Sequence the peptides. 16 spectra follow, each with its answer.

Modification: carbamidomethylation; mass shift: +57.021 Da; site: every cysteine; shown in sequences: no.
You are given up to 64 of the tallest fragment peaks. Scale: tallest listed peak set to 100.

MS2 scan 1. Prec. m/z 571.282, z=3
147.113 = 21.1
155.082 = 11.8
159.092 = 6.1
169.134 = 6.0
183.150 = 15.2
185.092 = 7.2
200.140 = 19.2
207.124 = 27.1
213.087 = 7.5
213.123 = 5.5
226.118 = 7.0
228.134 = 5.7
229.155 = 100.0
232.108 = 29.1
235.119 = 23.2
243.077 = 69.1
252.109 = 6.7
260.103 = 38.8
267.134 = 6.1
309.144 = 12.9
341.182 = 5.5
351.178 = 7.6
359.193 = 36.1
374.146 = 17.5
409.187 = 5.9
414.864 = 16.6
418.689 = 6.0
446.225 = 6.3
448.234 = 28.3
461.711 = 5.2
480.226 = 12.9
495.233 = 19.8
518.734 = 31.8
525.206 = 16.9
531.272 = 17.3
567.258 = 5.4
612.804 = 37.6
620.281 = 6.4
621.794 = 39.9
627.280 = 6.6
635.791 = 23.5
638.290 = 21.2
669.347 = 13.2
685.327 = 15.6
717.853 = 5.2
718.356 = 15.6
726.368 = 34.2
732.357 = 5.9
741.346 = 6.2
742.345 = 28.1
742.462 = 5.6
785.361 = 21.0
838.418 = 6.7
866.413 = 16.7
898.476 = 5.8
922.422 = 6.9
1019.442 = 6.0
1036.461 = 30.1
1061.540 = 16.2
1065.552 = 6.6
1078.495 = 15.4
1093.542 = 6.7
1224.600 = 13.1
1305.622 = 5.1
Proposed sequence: DGNHTLFHNPHVNPL
Probability: 99%
Calculated mass: 1710.8227 Da
Ions assigned: y2 (229.155), b5 (525.206), b6 (638.290), b7 (785.361), b8 (922.422), b8^2 (461.711), b9 (1036.461), b9^2 (518.734), b10^2 (567.258), b11^2 (635.791), b12^2 (685.327), b13^2 (742.345), b6-H2O (620.281), b9-NH3 (1019.442), b11-NH3^2 (627.280), int HVN (351.178), int NPHV (448.234)

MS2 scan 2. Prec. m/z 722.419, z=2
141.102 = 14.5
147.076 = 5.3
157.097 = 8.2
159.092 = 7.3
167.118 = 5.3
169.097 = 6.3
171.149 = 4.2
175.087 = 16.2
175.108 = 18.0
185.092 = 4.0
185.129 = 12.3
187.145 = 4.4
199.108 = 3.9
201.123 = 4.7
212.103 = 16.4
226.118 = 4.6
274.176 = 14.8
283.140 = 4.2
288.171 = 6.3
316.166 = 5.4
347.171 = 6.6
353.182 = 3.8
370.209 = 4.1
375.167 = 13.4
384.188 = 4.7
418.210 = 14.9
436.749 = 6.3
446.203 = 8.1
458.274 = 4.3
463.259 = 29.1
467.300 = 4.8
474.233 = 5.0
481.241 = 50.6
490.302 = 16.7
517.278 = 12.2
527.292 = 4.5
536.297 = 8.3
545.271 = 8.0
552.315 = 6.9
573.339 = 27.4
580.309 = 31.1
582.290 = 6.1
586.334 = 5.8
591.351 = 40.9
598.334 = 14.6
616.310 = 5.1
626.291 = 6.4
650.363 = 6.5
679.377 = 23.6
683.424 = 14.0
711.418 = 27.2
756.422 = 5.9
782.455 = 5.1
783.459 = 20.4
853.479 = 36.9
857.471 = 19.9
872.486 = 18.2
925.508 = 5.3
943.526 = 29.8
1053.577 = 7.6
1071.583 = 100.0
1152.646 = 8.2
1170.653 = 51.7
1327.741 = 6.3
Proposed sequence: KFTITPPSAQVVGV
Probability: 90%
Calculated mass: 1442.8133 Da
Ions assigned: y2 (175.108), y3 (274.176), y8 (756.422), y9 (853.479), b4 (490.302), b5 (591.351), b8 (872.486), b8^2 (436.749), b9 (943.526), b10 (1071.583), b10^2 (536.297), b11 (1170.653), y2-H2O (157.097), b5-H2O (573.339), b9-H2O (925.508), b9-H2O^2 (463.259), b10-H2O (1053.577), b10-H2O^2 (527.292), b11-H2O (1152.646), int PS (185.092), int TP (199.108), int PPSA (353.182), int PSAQ (384.188), int PPSAQ (481.241), int PPSAQV (580.309)

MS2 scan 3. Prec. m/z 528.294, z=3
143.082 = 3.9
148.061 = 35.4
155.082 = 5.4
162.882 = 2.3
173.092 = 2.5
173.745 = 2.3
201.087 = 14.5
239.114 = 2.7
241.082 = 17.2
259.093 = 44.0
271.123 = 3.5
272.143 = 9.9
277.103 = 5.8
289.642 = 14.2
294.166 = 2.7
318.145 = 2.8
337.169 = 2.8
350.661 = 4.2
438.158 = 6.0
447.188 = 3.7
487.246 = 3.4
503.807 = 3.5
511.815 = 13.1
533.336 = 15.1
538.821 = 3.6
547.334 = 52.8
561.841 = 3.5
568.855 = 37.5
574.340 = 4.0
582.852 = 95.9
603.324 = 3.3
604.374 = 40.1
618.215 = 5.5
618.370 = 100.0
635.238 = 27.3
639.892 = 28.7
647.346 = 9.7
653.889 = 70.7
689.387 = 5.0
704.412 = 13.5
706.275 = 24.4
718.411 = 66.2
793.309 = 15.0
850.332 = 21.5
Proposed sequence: AKRRAVATPAAAAAEE
Probability: 90%
Calculated mass: 1581.8587 Da
Ions assigned: y1 (148.061), y2 (277.103), b10^2 (511.815), b11^2 (547.334), b12^2 (582.852), b13^2 (618.370), b14^2 (653.889), b15^2 (718.411), y2-H2O (259.093), b11-NH3^2 (538.821), b12-NH3^2 (574.340), int AA (143.082), int AT-H2O (155.082), int AT (173.092), int AE (201.087)

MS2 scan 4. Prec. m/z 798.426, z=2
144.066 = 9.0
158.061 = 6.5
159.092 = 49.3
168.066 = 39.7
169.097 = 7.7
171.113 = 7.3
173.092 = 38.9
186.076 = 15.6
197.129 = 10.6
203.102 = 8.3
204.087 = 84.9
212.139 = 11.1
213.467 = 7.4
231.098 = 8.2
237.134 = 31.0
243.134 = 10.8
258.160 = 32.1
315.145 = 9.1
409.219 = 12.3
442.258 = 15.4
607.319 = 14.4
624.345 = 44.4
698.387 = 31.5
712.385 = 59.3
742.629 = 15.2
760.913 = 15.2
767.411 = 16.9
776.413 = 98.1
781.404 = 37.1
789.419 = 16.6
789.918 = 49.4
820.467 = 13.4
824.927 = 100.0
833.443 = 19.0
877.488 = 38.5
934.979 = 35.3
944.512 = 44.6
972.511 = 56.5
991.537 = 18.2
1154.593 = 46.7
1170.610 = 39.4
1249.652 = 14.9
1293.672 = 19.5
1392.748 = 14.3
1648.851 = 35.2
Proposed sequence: WVRYNGPVPTPRPG
Probability: 99%
Calculated mass: 1594.8368 Da
Ions assigned: y2 (173.092), y6 (624.345), y8 (820.467), y9 (877.488), y10 (991.537), y11 (1154.593), b3 (442.258), b8 (972.511), b10 (1170.610), b12^2 (712.385), b13^2 (760.913), y4-NH3 (409.219), y6-NH3 (607.319), y12-NH3 (1293.672), y13-NH3 (1392.748), b11-H2O (1249.652), a2 (258.160), a8 (944.512), prec-H2O^2 (789.419), prec-NH3^2 (789.918), int PV (197.129), Imm-W (159.092)

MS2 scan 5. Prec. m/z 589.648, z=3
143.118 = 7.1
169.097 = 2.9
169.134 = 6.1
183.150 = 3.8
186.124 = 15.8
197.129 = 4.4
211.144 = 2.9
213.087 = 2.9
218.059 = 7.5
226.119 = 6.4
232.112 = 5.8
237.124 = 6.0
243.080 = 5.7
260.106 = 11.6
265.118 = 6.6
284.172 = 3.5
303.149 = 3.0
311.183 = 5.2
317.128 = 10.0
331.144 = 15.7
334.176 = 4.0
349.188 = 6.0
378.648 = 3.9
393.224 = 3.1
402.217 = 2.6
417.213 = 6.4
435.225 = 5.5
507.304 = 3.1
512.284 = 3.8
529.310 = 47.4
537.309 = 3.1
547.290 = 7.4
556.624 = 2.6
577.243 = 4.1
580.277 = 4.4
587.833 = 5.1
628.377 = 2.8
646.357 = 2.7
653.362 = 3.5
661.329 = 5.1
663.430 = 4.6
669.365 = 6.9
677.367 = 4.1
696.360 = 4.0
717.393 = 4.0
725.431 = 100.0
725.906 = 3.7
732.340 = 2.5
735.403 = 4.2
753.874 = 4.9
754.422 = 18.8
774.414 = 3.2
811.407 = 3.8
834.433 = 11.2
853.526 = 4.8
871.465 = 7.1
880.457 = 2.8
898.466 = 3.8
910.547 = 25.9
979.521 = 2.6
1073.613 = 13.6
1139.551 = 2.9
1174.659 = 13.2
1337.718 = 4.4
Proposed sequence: VCGLYTYGKPVPGRVT
Probability: 99%
Calculated mass: 1765.9185 Da
Ions assigned: y5 (529.310), y6 (628.377), y7 (725.431), y8 (853.526), y9 (910.547), y10 (1073.613), y10^2 (537.309), y11 (1174.659), y11^2 (587.833), y12 (1337.718), y12^2 (669.365), y13^2 (725.906), y14^2 (754.422), y15^2 (834.433), y15^3 (556.624), b2 (260.106), b3 (317.128), b10 (1139.551), y5-NH3 (512.284), y13-NH3^2 (717.393), a2 (232.112), int PV-CO (169.134), int GK (186.124), int PV (197.129), int CG (218.059), int YT-CO (237.124), int YT (265.118), int PGR (311.183), int CGL (331.144), int GLY (334.176), int YGK (349.188), int GLYT (435.225), int PVPGR (507.304)

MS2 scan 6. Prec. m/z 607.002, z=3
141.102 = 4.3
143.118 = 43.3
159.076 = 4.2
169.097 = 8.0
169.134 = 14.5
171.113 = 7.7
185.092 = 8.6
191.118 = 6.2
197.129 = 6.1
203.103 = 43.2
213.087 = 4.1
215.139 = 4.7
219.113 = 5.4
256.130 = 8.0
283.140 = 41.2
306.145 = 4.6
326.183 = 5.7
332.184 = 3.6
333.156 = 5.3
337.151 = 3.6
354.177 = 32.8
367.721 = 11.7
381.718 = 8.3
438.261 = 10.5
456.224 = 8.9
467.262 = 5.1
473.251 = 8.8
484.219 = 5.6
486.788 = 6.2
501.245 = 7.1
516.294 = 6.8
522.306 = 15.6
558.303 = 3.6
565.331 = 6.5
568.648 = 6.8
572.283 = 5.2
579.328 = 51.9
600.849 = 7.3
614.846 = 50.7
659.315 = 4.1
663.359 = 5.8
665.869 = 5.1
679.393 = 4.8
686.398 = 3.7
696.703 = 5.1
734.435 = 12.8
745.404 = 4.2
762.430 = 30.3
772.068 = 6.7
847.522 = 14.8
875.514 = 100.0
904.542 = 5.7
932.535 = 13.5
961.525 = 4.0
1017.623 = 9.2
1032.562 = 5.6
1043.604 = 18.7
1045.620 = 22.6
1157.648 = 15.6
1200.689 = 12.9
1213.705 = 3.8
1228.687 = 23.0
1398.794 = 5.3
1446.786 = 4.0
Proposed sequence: GIPVYRFVLPANAFASP
Probability: 90%
Calculated mass: 1817.9828 Da
Ions assigned: y2 (203.103), b2 (171.113), b6 (686.398), b8 (932.535), b9 (1045.620), b11 (1213.705), b13 (1398.794), y2-H2O (185.092), y3-H2O (256.130), y7-H2O (659.315), a2 (143.118), a8 (904.542), a9 (1017.623)

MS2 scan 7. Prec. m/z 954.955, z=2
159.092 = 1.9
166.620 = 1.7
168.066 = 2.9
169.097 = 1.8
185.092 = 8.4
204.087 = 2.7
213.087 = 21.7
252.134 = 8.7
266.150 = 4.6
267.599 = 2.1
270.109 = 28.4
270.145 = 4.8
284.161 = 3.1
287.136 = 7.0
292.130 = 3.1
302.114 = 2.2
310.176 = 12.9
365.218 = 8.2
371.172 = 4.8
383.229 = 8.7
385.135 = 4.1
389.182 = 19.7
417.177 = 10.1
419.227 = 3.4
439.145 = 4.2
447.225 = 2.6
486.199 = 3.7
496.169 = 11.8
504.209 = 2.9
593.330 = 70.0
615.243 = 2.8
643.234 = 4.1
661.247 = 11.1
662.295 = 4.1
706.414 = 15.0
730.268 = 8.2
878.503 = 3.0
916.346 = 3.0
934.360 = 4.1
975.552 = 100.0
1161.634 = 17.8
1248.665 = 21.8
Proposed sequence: EDPDGFSWPATLPSVYK
Probability: 90%
Calculated mass: 1907.8941 Da
Ions assigned: y2 (310.176), y5 (593.330), y6 (706.414), y8 (878.503), y9 (975.552), y10 (1161.634), y11 (1248.665), b6 (661.247), b8 (934.360), b4-H2O (439.145), b5-H2O (496.169), b6-H2O (643.234), b7-H2O (730.268), b8-H2O (916.346), int PA (169.097), int PS (185.092), int DP (213.087), int PAT-H2O (252.134), int PSV-H2O (266.150), int PDG (270.109), int PAT (270.145), int PSV (284.161), int GFS (292.130), int SWP (371.172), int PATL (383.229), int DPDG (385.135), int PDGF (417.177), int PSVY (447.225), int PDGFS (504.209), Imm-W (159.092)

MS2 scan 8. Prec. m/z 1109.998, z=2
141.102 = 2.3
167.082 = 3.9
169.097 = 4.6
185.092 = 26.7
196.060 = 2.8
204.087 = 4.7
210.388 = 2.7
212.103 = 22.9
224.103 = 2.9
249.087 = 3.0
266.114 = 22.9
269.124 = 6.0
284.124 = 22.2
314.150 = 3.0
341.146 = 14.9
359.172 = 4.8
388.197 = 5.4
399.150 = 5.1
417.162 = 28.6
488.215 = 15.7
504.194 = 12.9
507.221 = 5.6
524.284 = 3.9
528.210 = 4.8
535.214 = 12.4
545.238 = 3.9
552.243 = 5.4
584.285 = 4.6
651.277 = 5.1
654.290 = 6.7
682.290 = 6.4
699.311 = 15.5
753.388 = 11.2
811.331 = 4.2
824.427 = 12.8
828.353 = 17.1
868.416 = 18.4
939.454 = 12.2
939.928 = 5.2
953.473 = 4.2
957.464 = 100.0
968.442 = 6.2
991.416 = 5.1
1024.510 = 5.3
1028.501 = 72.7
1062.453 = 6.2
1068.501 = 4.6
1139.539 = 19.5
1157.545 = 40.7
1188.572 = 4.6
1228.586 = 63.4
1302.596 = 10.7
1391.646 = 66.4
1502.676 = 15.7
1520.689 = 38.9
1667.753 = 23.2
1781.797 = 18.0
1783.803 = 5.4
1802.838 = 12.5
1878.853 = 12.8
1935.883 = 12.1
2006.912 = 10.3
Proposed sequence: DPAGPNFEYAEAPSRLSPDDA
Probability: 99%
Calculated mass: 2217.9815 Da
Ions assigned: y4 (417.162), y5 (504.194), y9 (957.464), y10 (1028.501), y11 (1157.545), y12 (1228.586), y13 (1391.646), y14 (1520.689), y15 (1667.753), y16 (1781.797), y17 (1878.853), y17^2 (939.928), y18 (1935.883), y18^2 (968.442), y19 (2006.912), b3 (284.124), b4 (341.146), b6 (552.243), b7 (699.311), b8 (828.353), b9 (991.416), b10 (1062.453), b17 (1802.838), y4-H2O (399.150), y9-H2O (939.454), y11-H2O (1139.539), y14-H2O (1502.676), b3-H2O (266.114), b6-NH3 (535.214), b7-NH3 (682.290), b8-NH3 (811.331), a2 (185.092), int PA-CO (141.102), int PA (169.097), int PN (212.103), int GPN (269.124), int PNF (359.172), int PNFE (488.215), int PAGPNF (584.285), int PNFEY (651.277)

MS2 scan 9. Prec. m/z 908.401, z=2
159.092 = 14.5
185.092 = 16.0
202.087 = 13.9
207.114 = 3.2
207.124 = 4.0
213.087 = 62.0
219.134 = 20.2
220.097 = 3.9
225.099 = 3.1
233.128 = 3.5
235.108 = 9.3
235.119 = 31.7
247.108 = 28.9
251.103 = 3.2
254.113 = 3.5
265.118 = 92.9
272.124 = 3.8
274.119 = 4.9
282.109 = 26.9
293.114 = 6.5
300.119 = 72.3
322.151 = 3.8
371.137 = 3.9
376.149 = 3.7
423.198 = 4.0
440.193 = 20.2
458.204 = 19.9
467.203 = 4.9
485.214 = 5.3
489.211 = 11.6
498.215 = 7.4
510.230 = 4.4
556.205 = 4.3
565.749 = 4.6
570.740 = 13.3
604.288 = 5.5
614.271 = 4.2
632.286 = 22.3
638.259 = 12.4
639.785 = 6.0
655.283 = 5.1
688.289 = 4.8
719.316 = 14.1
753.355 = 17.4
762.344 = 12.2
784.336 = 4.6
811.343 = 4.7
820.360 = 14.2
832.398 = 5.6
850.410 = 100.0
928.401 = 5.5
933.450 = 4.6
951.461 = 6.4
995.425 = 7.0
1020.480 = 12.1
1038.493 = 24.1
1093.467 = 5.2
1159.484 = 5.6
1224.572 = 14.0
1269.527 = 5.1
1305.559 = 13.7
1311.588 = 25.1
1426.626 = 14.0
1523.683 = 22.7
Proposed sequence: EYPDSWSTPHSYFSL
Probability: 99%
Calculated mass: 1814.7788 Da
Ions assigned: y2 (219.134), y6 (753.355), y7 (850.410), y8 (951.461), y9 (1038.493), y10 (1224.572), y11 (1311.588), y12 (1426.626), y13 (1523.683), y13^2 (762.344), b2 (293.114), y7-H2O (832.398), y8-H2O (933.450), y9-H2O (1020.480), b11-H2O (1269.527), a2 (265.118), int PD-CO (185.092), int FS-CO (207.114), int PH-CO (207.124), int PD (213.087), int HS (225.099), int FS (235.108), int PH (235.119), int SY (251.103), int SW (274.119), int PDS-H2O (282.109), int PDS (300.119), int PHS (322.151), int YPD (376.149), int STPH (423.198), int PHSY (485.214), int PHSYF (632.286), int PHSYFS (719.316), Imm-W (159.092)

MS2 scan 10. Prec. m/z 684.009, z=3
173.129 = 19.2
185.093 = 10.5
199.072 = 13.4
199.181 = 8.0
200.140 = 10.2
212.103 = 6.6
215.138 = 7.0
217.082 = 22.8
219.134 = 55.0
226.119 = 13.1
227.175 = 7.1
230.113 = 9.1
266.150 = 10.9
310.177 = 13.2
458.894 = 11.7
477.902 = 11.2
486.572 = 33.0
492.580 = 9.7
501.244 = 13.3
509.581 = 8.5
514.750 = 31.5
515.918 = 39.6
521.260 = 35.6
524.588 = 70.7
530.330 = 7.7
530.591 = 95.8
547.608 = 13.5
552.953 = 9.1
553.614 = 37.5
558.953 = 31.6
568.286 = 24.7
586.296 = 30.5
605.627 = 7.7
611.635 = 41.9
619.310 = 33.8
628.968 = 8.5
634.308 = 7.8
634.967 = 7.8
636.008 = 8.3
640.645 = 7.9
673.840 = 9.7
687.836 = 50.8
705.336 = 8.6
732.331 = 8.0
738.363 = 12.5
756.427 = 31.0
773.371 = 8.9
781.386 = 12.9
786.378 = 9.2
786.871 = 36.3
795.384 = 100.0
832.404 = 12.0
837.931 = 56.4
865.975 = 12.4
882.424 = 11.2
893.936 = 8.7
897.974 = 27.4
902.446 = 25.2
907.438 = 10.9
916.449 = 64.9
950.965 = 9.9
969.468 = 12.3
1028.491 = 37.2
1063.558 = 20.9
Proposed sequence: SNLRDNYRFAHTNIESL
Probability: 90%
Calculated mass: 2049.0028 Da
Ions assigned: y2 (219.134), b5 (586.296), b10^2 (619.310), b11^2 (687.836), b12^2 (738.363), b13^2 (795.384), b15^2 (916.449), b5-H2O (568.286), b13-H2O^2 (786.378), b13-NH3^2 (786.871), b15-H2O^2 (907.438), b16-H2O^2 (950.965)

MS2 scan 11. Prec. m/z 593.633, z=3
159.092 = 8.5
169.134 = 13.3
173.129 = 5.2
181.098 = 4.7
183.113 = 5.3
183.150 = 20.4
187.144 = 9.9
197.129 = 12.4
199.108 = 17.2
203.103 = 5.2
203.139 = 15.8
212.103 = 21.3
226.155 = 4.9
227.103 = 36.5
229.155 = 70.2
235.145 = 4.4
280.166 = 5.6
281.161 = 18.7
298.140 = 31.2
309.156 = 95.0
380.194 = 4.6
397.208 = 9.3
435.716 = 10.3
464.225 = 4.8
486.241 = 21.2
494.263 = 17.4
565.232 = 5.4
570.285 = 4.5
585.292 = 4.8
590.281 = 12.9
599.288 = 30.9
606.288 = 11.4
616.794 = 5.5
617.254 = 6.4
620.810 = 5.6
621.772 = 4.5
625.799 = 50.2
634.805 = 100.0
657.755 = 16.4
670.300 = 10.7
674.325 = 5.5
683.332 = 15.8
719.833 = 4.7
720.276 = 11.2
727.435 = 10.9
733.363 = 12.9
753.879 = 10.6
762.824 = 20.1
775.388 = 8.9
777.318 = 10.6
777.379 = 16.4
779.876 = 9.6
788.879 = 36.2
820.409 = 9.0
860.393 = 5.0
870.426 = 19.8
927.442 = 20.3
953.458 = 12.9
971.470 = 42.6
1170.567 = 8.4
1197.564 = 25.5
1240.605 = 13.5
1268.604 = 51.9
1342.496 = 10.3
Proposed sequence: EQRATFHTPEAPPNLA
Probability: 90%
Calculated mass: 1777.8747 Da
Ions assigned: y2 (203.139), b6 (733.363), b7 (870.426), b7^2 (435.716), b8 (971.470), b8^2 (486.241), b10 (1197.564), b10^2 (599.288), b11 (1268.604), b11^2 (634.805), b12^2 (683.332), b14^2 (788.879), y4-NH3 (397.208), y5-NH3 (494.263), b8-H2O (953.458), b10-H2O^2 (590.281), b11-H2O^2 (625.799), b12-H2O^2 (674.325), b14-H2O^2 (779.876), a11 (1240.605), int TP-H2O (181.098), int TP (199.108), int PN (212.103), int PE (227.103), int PEA (298.140), int PPN (309.156), int APPN (380.194), int PEAPPN (606.288)

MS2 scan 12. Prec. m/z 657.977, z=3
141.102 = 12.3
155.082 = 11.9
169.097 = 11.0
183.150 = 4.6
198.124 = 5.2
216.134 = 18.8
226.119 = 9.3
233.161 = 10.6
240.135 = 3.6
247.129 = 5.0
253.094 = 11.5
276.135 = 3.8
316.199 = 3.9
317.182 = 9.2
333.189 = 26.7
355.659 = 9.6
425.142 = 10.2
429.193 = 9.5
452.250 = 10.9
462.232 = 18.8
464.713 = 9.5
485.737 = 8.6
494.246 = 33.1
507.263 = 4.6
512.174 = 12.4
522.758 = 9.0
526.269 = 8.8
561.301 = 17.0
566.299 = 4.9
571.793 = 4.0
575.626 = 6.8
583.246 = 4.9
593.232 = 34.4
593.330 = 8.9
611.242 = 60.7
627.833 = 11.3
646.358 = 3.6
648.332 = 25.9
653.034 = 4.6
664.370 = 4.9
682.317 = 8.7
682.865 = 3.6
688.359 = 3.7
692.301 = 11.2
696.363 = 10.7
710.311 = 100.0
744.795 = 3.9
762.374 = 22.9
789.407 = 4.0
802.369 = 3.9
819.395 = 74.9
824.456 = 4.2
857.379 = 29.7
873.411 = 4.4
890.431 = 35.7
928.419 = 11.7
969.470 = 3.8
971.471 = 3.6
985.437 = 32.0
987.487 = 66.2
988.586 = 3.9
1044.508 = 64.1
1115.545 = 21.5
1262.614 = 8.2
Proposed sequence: HDGDSVVFAGPAGNSVETRG
Probability: 99%
Calculated mass: 1970.9082 Da
Ions assigned: y3 (333.189), y4 (462.232), y5 (561.301), y6 (648.332), y7 (762.374), y8 (819.395), y9 (890.431), y10 (987.487), y10^2 (494.246), y11 (1044.508), y11^2 (522.758), y12 (1115.545), y13 (1262.614), b2 (253.094), b4 (425.142), b5 (512.174), b6 (611.242), b7 (710.311), b7^2 (355.659), b8 (857.379), b8^2 (429.193), b9 (928.419), b9^2 (464.713), b10 (985.437), y8-NH3 (802.369), y9-NH3 (873.411), y10-H2O (969.470), y10-NH3^2 (485.737), b6-H2O (593.232), b7-H2O (692.301), a6 (583.246), a7 (682.317), int PA-CO (141.102), int GP (155.082), int PA (169.097), int AGP (226.119), int FAG (276.135)

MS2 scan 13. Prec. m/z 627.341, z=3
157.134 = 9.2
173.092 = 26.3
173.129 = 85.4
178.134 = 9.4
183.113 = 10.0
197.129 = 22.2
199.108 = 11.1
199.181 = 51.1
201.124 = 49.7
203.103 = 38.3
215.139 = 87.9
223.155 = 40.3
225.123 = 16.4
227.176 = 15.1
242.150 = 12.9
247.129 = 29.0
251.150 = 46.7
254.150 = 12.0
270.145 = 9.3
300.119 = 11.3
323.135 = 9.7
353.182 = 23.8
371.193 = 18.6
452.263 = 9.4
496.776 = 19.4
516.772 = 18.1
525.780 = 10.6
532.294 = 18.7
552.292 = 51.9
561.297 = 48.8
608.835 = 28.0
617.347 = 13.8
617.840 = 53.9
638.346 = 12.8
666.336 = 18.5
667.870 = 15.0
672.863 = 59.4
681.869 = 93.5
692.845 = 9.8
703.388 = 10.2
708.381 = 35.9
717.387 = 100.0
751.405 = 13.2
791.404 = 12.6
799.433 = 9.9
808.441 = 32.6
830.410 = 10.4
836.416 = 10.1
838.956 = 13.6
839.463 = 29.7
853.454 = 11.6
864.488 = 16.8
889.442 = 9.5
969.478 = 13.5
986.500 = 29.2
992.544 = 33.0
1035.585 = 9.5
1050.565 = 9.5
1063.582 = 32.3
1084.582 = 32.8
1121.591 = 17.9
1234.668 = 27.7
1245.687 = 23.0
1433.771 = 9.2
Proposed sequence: EIQPFHRAAAIQAISLD
Probability: 90%
Calculated mass: 1878.9952 Da
Ions assigned: y2 (247.129), b3 (371.193), b9^2 (525.780), b10 (1121.591), b10^2 (561.297), b11 (1234.668), b11^2 (617.840), b12^2 (681.869), b13 (1433.771), b13^2 (717.387), b2-H2O (225.123), b3-H2O (353.182), b9-H2O^2 (516.772), b10-H2O^2 (552.292), b11-H2O^2 (608.835), b12-H2O^2 (672.863), b13-H2O^2 (708.381), b15-H2O^2 (808.441), a2 (215.139), int IS-CO (173.129), int IS-H2O (183.113), int IS (201.124), int IQ (242.150)

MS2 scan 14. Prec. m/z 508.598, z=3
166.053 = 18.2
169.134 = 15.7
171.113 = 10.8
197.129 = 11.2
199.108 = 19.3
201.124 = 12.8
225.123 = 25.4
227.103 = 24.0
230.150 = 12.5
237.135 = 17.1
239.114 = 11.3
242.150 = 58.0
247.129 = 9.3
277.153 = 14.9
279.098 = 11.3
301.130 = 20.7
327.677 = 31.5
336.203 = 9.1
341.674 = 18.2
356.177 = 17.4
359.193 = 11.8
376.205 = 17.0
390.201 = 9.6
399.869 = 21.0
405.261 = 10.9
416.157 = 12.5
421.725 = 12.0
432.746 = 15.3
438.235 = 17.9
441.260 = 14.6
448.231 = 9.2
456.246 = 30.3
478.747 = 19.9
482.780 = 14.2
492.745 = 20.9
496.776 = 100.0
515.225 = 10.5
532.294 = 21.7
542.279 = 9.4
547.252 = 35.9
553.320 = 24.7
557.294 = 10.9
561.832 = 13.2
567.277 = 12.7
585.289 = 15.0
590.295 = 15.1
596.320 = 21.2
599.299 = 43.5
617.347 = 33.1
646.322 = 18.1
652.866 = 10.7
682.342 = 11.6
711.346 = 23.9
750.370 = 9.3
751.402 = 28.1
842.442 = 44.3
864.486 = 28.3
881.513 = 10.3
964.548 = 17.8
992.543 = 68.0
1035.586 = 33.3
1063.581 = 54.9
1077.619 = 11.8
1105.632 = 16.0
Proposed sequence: PTKEPEPVVHYDI
Probability: 99%
Calculated mass: 1522.7668 Da
Ions assigned: y2 (247.129), y4 (547.252), y5 (646.322), y7 (842.442), y7^2 (421.725), y10^2 (599.299), b2 (199.108), b4 (456.246), b5^2 (277.153), b6 (682.342), b6^2 (341.674), b7^2 (390.201), y10-H2O^2 (590.295), b4-H2O (438.235), a2 (171.113), int VVH (336.203), int TKE (359.193), int HYD (416.157), int VHYD (515.225), int PVVHY (596.320), int PVVHYD (711.346)

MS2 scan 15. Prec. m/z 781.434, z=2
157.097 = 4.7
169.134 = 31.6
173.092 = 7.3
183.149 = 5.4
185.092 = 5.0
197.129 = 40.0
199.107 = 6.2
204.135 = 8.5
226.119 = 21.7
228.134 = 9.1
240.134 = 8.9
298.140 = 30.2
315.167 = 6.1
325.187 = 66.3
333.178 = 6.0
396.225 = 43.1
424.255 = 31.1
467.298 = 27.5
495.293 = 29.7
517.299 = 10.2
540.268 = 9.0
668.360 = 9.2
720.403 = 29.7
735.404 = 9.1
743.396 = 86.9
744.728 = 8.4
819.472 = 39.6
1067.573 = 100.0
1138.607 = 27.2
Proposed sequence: VPVQAPQVPEAIEKG
Probability: 99%
Calculated mass: 1560.8512 Da
Ions assigned: y2 (204.135), y3 (333.178), y5 (517.299), y7 (743.396), y10 (1067.573), y11 (1138.607), b2 (197.129), b4 (424.255), b5 (495.293), b7 (720.403), b8 (819.472), y3-H2O (315.167), b14-NH3^2 (735.404), a2 (169.134), a5 (467.298), int PQ (226.119), int VQ (228.134), int PEA (298.140), int PVQ (325.187), int PVQA (396.225), int PEAIE (540.268), int PEAIEK (668.360)

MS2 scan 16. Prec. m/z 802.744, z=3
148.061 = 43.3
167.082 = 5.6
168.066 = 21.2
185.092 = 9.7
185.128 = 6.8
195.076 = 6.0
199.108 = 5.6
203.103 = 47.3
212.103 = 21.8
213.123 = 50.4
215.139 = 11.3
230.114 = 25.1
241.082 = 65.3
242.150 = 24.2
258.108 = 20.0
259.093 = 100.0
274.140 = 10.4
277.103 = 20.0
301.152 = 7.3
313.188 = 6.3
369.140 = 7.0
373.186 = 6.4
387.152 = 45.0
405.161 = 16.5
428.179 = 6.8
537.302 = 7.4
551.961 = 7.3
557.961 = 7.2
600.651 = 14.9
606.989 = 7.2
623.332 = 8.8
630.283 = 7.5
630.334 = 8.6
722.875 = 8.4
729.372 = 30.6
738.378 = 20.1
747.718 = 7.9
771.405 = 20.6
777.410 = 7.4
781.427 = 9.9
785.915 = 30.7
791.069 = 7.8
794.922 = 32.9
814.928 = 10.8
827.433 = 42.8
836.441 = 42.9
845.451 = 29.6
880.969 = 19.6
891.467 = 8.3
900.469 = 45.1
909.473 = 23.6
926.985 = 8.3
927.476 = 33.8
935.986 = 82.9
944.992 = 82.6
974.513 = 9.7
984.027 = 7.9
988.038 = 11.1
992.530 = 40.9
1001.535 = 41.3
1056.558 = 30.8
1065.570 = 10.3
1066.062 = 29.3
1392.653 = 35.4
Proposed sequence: EPSKLKRSYSSPDITQALQEE
Probability: 90%
Calculated mass: 2405.2074 Da
Ions assigned: y1 (148.061), y2 (277.103), y3 (405.161), b13^2 (738.378), b14^2 (794.922), b15^2 (845.451), b16^2 (909.473), b17^2 (944.992), b18^2 (1001.535), b19^2 (1065.570), y2-H2O (259.093), y3-H2O (387.152), b5-H2O (537.302), b11-H2O^2 (623.332), b13-H2O^2 (729.372), b14-H2O^2 (785.915), b15-H2O^2 (836.441), b16-H2O^2 (900.469), b17-H2O^2 (935.986), b18-H2O^2 (992.530), b19-H2O^2 (1056.558), a2 (199.108), int PS-H2O (167.082), int PS (185.092), int AL (185.128), int TQ-H2O (212.103), int IT (215.139), int TQ (230.114), int LQ (242.150), int QE (258.108), int TQA (301.152), int PSK (313.188)

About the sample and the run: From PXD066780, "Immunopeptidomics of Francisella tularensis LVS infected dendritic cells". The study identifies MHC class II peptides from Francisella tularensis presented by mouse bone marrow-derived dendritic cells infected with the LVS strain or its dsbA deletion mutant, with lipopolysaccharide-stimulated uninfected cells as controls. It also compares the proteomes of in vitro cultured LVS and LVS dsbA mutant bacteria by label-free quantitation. Enzyme field: none; sample not digested. Acquisition instrument: Q Exactive.